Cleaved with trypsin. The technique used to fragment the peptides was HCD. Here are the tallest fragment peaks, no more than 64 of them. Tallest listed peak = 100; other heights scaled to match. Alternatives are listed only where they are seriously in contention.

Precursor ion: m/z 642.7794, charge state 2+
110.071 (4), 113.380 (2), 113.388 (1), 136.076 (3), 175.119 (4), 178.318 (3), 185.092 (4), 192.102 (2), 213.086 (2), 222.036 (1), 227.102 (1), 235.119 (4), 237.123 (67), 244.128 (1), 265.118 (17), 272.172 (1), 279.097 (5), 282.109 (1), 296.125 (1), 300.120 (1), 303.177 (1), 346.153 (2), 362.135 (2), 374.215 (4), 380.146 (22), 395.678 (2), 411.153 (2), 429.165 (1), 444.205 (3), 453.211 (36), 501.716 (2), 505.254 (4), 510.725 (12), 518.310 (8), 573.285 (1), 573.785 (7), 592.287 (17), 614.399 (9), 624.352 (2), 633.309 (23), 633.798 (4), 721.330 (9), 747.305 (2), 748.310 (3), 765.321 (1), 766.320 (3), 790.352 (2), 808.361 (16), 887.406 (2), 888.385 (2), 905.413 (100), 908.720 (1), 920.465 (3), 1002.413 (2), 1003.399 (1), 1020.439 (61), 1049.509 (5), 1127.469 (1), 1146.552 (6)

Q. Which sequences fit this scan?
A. TYDPSESMAQR
Posterior probability: 99%

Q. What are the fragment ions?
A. immonium Y 136.076 | y1 175.119 | internal-PS 185.092 | internal-DP 213.086 | a2 237.123 | b2 265.118 | internal-YD 279.097 | internal-DPS-H2O 282.109 | internal-DPS 300.120 | y2 303.177 | b3-H2O 362.135 | y3 374.215 | b3 380.146 | y7-H2O^2 395.678 | internal-DPSE 429.165 | y8-H2O^2 444.205 | y8^2 453.211 | y9-H2O^2 501.716 | y4 505.254 | y9^2 510.725 | y5 592.287 | y6 721.330 | y7-H2O 790.352 | y7 808.361 | y8-H2O 887.406 | y8-NH3 888.385 | y8 905.413 | y9 1020.439

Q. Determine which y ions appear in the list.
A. y1, y2, y3, y4, y5, y6, y7, y8 and y9.

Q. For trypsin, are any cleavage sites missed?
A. Zero.